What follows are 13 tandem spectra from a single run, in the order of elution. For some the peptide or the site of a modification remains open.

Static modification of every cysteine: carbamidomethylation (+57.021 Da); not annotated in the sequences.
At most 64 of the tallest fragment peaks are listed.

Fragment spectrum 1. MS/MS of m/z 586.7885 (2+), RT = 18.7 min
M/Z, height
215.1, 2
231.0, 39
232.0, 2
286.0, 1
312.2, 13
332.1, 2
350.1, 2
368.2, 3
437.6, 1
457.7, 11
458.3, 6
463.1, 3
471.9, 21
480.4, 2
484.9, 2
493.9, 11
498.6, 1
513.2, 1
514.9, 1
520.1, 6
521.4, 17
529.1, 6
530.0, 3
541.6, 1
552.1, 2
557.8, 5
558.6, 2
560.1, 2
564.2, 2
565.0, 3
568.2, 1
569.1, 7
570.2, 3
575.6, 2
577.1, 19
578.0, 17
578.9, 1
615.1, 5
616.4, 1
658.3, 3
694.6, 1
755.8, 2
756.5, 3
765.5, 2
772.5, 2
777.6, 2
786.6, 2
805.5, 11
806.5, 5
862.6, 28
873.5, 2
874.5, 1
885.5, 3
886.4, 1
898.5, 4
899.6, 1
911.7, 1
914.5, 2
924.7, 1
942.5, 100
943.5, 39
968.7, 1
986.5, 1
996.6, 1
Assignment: GELTRTFHPD 99%
Intensity explained: 52% | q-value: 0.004 | Protein: Large ribosomal subunit protein uL6 (rplF, P46898)
Assignments: y(2) = 231.0, y(3) = 368.2, y(8)(2+) = 493.9, b(6) = 658.3, b(7) = 805.5, b(8) = 942.5, b(8)(2+) = 471.9, y(3)-18 = 350.1, a(8) = 914.5, b(7) iso1 = 806.5, b(8) iso1 = 943.5

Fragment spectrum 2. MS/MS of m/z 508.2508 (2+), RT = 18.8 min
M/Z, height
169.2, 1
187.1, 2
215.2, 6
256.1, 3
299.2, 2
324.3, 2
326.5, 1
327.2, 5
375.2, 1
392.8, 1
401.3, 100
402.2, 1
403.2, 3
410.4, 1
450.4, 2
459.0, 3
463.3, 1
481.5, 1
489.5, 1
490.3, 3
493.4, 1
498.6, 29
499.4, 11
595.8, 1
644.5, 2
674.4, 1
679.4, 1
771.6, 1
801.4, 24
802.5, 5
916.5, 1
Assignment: VDPEEVAEK 40%
Assignments: y(7) = 801.4, y(7)(2+) = 401.3, y(8)(2+) = 459.0, b(2) = 215.2, y(7) iso1 = 802.5

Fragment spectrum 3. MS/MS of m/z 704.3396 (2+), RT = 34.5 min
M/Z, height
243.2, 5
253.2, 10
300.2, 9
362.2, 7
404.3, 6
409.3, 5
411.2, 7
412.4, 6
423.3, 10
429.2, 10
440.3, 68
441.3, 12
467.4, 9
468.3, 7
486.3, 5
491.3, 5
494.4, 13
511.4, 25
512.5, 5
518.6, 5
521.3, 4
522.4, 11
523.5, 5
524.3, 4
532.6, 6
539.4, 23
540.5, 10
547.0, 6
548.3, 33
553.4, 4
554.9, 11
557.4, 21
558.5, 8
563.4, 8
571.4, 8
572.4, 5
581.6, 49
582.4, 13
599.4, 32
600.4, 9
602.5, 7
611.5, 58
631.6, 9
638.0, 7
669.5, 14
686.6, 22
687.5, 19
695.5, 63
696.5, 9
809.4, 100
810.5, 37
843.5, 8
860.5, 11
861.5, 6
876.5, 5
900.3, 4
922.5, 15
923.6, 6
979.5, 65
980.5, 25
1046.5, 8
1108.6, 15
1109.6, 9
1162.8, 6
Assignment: unassigned

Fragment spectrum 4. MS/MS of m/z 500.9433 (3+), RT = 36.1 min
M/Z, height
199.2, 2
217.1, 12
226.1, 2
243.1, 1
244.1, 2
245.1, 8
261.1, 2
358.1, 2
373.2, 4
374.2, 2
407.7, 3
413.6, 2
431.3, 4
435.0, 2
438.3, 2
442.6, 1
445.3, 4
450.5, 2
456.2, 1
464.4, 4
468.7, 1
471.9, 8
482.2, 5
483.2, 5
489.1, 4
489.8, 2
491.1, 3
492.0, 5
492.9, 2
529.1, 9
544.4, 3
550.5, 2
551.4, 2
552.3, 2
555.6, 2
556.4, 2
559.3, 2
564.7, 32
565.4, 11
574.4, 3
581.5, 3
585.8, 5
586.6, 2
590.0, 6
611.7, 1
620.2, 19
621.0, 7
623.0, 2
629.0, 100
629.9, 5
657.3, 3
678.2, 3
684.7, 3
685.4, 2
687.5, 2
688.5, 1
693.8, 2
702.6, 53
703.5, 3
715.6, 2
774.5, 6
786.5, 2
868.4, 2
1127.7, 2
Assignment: PFQADRVLEAINK 99%
Intensity explained: 62% | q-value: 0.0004 | Protein: Chemotaxis protein CheY (cheY, P24072)
Assignments: y(2) = 261.1, y(4) = 445.3, y(5) = 574.4, y(6) = 687.5, y(7) = 786.5, y(8)(2+) = 471.9, y(11)(2+) = 629.0, y(12)(2+) = 702.6, b(2) = 245.1, b(3) = 373.2, b(7)(2+) = 407.7, b(8)(2+) = 464.4, b(9)(2+) = 529.1, b(12)(2+) = 678.2, a(2) = 217.1, y(10)(2+) or b(10)(2+) = 564.7

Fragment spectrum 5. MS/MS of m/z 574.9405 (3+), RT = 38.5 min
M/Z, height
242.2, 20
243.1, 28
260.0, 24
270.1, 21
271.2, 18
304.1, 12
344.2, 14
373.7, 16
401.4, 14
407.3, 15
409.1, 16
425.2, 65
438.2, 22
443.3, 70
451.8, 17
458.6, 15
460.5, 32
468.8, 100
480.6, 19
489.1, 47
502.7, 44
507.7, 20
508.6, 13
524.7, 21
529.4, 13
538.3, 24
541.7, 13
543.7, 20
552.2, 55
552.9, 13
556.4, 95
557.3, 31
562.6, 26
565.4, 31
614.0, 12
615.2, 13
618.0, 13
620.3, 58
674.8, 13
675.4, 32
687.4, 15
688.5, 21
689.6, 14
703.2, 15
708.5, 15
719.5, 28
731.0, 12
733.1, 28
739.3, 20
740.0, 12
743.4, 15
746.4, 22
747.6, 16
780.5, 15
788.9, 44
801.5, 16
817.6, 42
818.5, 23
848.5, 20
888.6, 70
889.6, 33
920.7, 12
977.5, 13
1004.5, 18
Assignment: RQENFAEEVMNQ[+0.9840]VK 85%; else RQENFAEEVMN[+0.9840]QVK 15%
Intensity explained: 29% | Protein: Elongation factor Ts (tsf, P80700)
Assignments, assuming the first: y(5) = 620.3, y(6) = 719.5, y(7) = 848.5, y(7)(2+) = 425.2, y(8) = 977.5, b(5) = 675.4, b(6) = 746.4, b(7)(2+) = 438.2, b(8) = 1004.5, b(8)(2+) = 502.7, b(9)(2+) = 552.2, b(10)(2+) = 618.0, b(11)(2+) = 674.8, b(13)(2+) = 788.9, y(8)(2+) or y(4) = 489.1

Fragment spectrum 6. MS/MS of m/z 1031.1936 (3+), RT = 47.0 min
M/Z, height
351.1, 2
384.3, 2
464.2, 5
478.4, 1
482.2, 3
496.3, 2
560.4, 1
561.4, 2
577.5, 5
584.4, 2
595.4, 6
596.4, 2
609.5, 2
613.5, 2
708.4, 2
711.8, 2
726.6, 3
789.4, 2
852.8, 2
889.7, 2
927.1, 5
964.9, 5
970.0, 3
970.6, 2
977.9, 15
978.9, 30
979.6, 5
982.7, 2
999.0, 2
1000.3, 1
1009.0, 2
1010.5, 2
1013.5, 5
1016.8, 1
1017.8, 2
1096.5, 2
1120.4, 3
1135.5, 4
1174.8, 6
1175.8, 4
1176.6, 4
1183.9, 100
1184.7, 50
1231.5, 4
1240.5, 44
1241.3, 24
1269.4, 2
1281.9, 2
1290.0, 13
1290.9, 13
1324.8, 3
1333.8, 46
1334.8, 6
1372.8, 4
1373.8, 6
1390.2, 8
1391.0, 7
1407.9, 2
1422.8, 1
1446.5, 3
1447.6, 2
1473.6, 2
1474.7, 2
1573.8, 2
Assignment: VTIISVIPSIDTGVCDAQTRRFN[+0.9840]EEAAK 40%; else VTIISVIPSIDTGVCDAQ[+0.9840]TRRFNEEAAK 30%; else VTIISVIPSIDTGVCDAQTR[+0.9840]RFNEEAAK 10%; else VTIISVIPSIDTGVCDAQTRR[+0.9840]FNEEAAK 5%
Protein: Thiol peroxidase (tpx, P80864)
Assignments, assuming the first: y(17)(2+) = 977.9, y(21)(2+) = 1183.9, y(21)(3+) = 789.4, y(22)(2+) = 1240.5, y(23)(2+) = 1290.0, y(26)(2+) = 1446.5, b(7) = 726.6, b(5)-18 = 496.3, b(6)-18 = 595.4, b(7)-18 = 708.4, b(6)-18 iso1 = 596.4

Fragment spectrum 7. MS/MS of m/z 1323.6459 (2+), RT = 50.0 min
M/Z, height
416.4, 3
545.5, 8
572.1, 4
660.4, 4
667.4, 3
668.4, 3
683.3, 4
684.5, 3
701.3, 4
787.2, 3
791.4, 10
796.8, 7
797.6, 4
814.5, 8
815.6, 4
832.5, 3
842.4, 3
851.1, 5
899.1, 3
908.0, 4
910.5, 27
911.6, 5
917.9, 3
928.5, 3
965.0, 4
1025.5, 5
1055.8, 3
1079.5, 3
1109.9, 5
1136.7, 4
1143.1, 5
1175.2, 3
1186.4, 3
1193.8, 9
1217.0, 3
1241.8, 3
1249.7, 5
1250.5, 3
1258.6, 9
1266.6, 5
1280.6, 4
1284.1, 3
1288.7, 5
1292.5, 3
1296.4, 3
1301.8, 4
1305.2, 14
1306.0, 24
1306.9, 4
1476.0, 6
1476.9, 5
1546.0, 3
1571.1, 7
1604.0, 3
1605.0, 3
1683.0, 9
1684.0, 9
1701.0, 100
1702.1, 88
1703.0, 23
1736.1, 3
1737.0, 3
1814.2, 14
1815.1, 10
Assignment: EMTVEELLPGAFSSEDLHDERKL as its M+1 isotope 99%
Intensity explained: 61% | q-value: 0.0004 | Protein: Cytidine deaminase (cdd, P19079)
Assignments: y(3) = 416.4, y(4) = 545.5, y(5) = 660.4, y(7) = 910.5, y(10) = 1241.8, y(12) = 1476.0, y(14) = 1604.0, y(15) = 1701.0, y(15)(2+) = 851.1, y(16) = 1814.2, y(22)(2+) = 1258.6, b(7) = 832.5, y(9)-18 = 1136.7, y(15)-18 = 1683.0, b(6)-18 = 701.3, b(7)-18 = 814.5, b(7)-18 iso1 = 815.6, y(7) iso1 = 911.6, y(12) iso1 = 1476.9, y(14) iso1 = 1605.0, y(15)-18 iso1 = 1684.0, y(15) iso1 = 1702.1, y(16) iso1 = 1815.1

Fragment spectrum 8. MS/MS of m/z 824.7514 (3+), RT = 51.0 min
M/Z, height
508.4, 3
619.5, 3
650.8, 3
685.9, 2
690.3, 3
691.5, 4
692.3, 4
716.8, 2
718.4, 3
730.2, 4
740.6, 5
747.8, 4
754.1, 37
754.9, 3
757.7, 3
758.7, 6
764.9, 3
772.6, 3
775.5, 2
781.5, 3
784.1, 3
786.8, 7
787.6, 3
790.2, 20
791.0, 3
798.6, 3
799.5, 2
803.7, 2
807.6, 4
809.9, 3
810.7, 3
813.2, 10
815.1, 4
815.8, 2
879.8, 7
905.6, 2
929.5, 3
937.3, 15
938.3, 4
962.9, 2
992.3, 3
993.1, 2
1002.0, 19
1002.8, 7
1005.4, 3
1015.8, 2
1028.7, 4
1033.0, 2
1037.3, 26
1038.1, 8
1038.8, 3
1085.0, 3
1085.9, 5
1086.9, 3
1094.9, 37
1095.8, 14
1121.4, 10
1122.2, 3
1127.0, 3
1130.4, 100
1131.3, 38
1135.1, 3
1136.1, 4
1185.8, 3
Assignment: no reliable match

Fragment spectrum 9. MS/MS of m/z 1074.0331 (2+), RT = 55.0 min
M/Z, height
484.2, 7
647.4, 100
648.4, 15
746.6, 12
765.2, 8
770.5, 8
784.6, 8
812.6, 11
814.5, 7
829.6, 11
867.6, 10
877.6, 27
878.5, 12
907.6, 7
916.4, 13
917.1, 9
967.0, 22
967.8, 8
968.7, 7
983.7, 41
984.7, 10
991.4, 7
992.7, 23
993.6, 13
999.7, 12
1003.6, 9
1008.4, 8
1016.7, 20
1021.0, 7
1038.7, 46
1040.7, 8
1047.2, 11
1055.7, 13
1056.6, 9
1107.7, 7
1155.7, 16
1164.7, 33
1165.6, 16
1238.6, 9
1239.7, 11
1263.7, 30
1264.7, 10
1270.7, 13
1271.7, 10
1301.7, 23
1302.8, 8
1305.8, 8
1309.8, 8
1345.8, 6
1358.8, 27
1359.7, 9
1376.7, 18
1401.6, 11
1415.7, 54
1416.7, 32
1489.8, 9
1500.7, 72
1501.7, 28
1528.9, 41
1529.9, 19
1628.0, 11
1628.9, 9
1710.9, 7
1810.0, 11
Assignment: DVTGFVLGGHGDDMVPLVRY 99%
Intensity explained: 70% | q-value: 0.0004 | Protein: Malate dehydrogenase (mdh, P49814)
Assignments: y(5) = 647.4, y(6) = 746.6, y(7) = 877.6, y(8) = 992.7, y(9) = 1107.7, y(10) = 1164.7, y(11) = 1301.7, y(12) = 1358.8, y(13) = 1415.7, y(14) = 1528.9, y(14)(2+) = 765.2, y(15) = 1628.0, y(15)(2+) = 814.5, y(18)(2+) = 967.0, y(19)(2+) = 1016.7, b(11) = 1040.7, b(12) = 1155.7, b(13) = 1270.7, b(14) = 1401.6, b(15) = 1500.7, b(17) = 1710.9, b(18) = 1810.0, y(17)-18(2+) = 907.6, b(10) or b(19)(2+) = 983.7, y(5) iso1 = 648.4, y(7) iso1 = 878.5, y(8) iso1 = 993.6, y(10) iso1 = 1165.6, b(13) iso1 = 1271.7, y(11) iso1 = 1302.8, y(12) iso1 = 1359.7, y(13) iso1 = 1416.7, b(15) iso1 = 1501.7, y(14) iso1 = 1529.9, y(15) iso1 = 1628.9

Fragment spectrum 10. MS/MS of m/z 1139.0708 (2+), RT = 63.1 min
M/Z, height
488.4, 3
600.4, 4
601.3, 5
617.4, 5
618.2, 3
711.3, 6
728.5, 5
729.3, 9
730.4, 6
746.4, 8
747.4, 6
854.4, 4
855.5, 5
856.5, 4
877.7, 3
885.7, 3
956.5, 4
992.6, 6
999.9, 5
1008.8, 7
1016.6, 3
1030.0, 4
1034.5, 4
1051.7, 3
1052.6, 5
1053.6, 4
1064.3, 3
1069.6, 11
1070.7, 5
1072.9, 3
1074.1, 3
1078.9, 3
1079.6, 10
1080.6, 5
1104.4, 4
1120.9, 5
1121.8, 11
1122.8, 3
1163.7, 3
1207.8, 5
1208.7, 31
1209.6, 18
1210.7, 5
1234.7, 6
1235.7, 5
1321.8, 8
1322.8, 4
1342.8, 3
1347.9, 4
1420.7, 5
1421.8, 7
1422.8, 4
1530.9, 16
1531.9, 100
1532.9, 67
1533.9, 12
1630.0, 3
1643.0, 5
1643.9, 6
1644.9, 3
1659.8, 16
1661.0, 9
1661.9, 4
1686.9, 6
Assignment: MSNDGLQPLIESDFIEIVQ[+0.9840]K 95%
Intensity explained: 61% | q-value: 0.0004 | Protein: D-3-phosphoglycerate dehydrogenase (serA, P35136)
Assignments: y(4) = 488.4, y(5) = 617.4, y(7) = 877.7, y(8) = 992.6, y(9) = 1079.6, y(10) = 1208.7, y(11) = 1321.8, y(13) = 1531.9, y(14) = 1659.8, b(7) = 746.4, b(9) = 956.5, b(10) = 1069.6, b(6)-17 = 601.3, b(7)-18 = 728.5, b(7)-17 = 729.3, b(10)-17 = 1052.6, b(10)-17 iso1 = 1053.6, b(10) iso1 = 1070.7, y(9) iso1 = 1080.6, y(10) iso1 = 1209.6, y(11) iso1 = 1322.8, y(13) iso1 = 1532.9

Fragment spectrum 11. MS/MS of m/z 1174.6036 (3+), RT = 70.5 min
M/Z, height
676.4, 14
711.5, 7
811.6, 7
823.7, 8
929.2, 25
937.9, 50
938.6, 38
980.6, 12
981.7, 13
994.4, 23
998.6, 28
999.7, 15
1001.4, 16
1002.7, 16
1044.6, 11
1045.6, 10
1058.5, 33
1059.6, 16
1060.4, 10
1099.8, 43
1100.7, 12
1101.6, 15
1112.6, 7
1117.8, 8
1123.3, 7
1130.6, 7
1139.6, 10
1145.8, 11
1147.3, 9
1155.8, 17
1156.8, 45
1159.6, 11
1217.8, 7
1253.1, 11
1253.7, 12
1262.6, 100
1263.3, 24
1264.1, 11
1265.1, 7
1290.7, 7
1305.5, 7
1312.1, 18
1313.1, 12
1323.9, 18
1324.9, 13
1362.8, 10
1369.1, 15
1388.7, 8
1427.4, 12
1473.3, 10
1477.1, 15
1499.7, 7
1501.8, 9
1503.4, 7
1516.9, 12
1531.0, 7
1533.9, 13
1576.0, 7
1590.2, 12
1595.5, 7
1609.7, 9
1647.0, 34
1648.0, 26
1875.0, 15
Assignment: ITVSN[+0.9840]GVLNVPNNPIIPFIEGDGTGPDIWNAASK as its M+1 isotope 40%; else ITVSN[+0.9840]GVLNVPN[+0.9840]NPIIPFIEGDGTGPDIWNAASK 25%; else ITVSN[+0.9840]GVLNVPNN[+0.9840]PIIPFIEGDGTGPDIWNAASK 10%; else ITVSNGVLNVPN[+0.9840]NPIIPFIEGDGTGPDIWNAASK as its M+1 isotope 5%
Protein: Isocitrate dehydrogenase [NADP] (icd, P39126)
Assignments, assuming the first: y(6) = 676.4, y(9) = 1001.4, y(10) = 1058.5, y(11) = 1159.6, y(14) = 1388.7, y(18) = 1875.0, y(18)(2+) = 937.9, y(21)(2+) = 1099.8, y(22)(2+) = 1156.8, y(24)(2+) = 1262.6, y(25)(2+) = 1312.1, y(26)(2+) = 1369.1, y(29)(2+) = 1503.4, b(10) = 998.6, b(13) = 1323.9, b(15) = 1533.9, b(16) = 1647.0, b(19)(2+) = 1002.7, y(15)-18 = 1499.7, y(18)-18(2+) = 929.2, y(31)-18(2+) = 1595.5, b(10)-18 = 980.6, b(10)-17 = 981.7, b(10) iso1 = 999.7, y(10) iso1 = 1059.6, b(13) iso1 = 1324.9, b(16) iso1 = 1648.0

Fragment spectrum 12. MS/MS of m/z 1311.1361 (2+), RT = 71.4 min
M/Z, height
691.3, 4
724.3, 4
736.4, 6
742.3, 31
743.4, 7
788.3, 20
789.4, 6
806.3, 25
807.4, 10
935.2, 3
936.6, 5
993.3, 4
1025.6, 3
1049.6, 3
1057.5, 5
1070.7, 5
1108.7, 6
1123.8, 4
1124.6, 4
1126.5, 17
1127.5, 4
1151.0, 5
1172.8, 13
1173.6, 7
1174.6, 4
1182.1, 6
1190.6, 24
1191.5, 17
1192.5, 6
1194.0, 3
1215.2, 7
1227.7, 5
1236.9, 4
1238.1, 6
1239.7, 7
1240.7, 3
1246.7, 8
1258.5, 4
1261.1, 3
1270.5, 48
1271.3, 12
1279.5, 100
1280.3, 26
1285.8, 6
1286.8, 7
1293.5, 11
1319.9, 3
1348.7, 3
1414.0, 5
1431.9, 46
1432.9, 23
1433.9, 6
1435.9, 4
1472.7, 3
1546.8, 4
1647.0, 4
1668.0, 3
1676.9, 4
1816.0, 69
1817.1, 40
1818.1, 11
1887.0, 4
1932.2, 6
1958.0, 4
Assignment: EERM[+15.9949]EN[+0.9840]GIVDLPATLAEALEEFK 98%
Intensity explained: 43% | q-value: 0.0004 | Protein: Glutamine synthetase (glnA, P12425)
Assignments: y(6) = 736.4, y(8) = 936.6, y(9) = 1049.6, y(13) = 1431.9, y(14) = 1546.8, y(17) = 1816.0, y(22)(2+) = 1246.7, b(5) = 691.3, b(6) = 806.3, b(10) = 1190.6, b(6)-18 = 788.3, b(9)-18 = 1057.5, b(10)-18 = 1172.8, b(15)-18 = 1668.0, b(6) iso1 = 807.4, b(10) iso1 = 1191.5, y(13) iso1 = 1432.9, y(17) iso1 = 1817.1

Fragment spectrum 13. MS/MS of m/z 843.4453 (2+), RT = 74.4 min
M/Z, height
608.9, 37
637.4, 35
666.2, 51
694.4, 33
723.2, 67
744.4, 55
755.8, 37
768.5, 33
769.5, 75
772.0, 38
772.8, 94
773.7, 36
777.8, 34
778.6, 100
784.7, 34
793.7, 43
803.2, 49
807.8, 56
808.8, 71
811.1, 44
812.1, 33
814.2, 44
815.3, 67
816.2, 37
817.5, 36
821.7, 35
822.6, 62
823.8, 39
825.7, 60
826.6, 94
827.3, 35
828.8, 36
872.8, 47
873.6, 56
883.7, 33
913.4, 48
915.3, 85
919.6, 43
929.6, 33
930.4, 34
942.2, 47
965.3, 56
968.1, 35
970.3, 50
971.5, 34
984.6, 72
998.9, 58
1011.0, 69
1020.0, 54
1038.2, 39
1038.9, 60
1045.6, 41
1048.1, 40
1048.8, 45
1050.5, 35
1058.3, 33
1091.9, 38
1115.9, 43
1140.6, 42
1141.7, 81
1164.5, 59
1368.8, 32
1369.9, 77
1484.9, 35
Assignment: IAILDEIDSGLDIDAL 55%
Assignments: y(8) = 803.2, b(7) = 768.5, b(11) = 1140.6, b(13) = 1368.8

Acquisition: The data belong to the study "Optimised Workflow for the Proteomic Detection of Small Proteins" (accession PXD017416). The sample comes from Bacillus subtilis subsp. subtilis str. 168. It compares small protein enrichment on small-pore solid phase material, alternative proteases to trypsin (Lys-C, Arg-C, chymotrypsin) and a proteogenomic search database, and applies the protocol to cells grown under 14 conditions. Conditions of this sample: strain: 168 trp+; material: cells (intracellular proteins); extract: Lys-C digest; method: LTQ Orbitrap Elite, CID. The digest was prepared with trypsin. MS2 fragmentation method: CID. Expect fragment mass errors of up to 0.5 m/z.